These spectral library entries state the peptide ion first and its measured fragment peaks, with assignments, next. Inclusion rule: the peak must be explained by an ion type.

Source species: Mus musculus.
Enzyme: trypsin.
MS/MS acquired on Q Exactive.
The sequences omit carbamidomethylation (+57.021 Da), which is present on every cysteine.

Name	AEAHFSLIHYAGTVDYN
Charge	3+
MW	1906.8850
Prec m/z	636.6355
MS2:
133.061 = 0.64 y1
136.075 = 1.00 Imm-Y
173.092 = 0.04 a2
181.108 = 0.07 internal AH-CO
209.103 = 0.07 internal AH
273.134 = 0.07 internal HY-CO
279.097 = 0.21 y2-NH3
296.123 = 0.09 y2
301.129 = 0.19 internal HY
373.171 = 0.07 internal GTVD
381.187 = 0.21 a4
409.182 = 0.27 b4
485.252 = 0.08 internal HFSL
503.759 = 0.42 b9²⁺
556.249 = 0.23 b5
585.290 = 0.30 b10²⁺
620.808 = 0.23 b11²⁺
621.309 = 0.24 b11²⁺+i
643.282 = 0.11 b6
649.319 = 0.21 b12²⁺
690.835 = 0.48 b13-H2O²⁺
756.365 = 0.28 b7
806.893 = 0.18 b15²⁺
869.449 = 0.60 b8
1006.504 = 0.24 b9
Probability: 99%

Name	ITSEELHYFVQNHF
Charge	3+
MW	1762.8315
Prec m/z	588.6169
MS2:
136.076 = 0.08 Imm-Y
187.144 = 1.00 a2
189.087 = 0.12 internal TS
197.128 = 0.16 b2-H2O
215.139 = 0.52 b2
217.081 = 0.17 internal SE
243.133 = 0.07 internal EL
251.150 = 0.11 internal LH
301.129 = 0.14 internal HY
303.145 = 0.40 y2
346.124 = 0.30 internal SEE
380.193 = 0.10 internal ELH
400.160 = 0.12 y3-NH3
417.188 = 0.09 y3
447.171 = 0.09 internal TSEE
528.222 = 0.14 y4-NH3
545.244 = 0.16 y4
546.254 = 0.31 y8²⁺
644.315 = 0.14 y5
774.358 = 0.14 y6-NH3
775.358 = 0.37 y12²⁺
791.383 = 0.39 y6
937.419 = 0.13 y7-NH3
954.445 = 0.37 y7
1091.504 = 0.16 y8
Probability: 99%

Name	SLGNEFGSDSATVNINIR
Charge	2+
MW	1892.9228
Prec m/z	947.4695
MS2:
173.128 = 0.14 a2
175.119 = 0.08 y1
201.123 = 0.09 b2
402.248 = 0.14 y3
629.372 = 0.55 y5
829.489 = 0.51 y7
900.523 = 0.17 y8
987.555 = 0.34 y9
1102.583 = 0.18 y10
1246.638 = 1.00 y12
1393.709 = 0.51 y13
Probability: 99%

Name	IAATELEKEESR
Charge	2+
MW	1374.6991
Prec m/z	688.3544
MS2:
157.134 = 0.34 a2
175.119 = 0.20 y1
185.129 = 0.88 b2
256.166 = 0.21 b3
262.151 = 0.47 y2
520.234 = 0.63 y4
596.296 = 0.40 y10²⁺
648.331 = 0.84 y5
777.376 = 0.85 y6
890.460 = 0.77 y7
1019.496 = 1.00 y8
1120.550 = 0.31 y9
1191.576 = 0.33 y10
Probability: 99%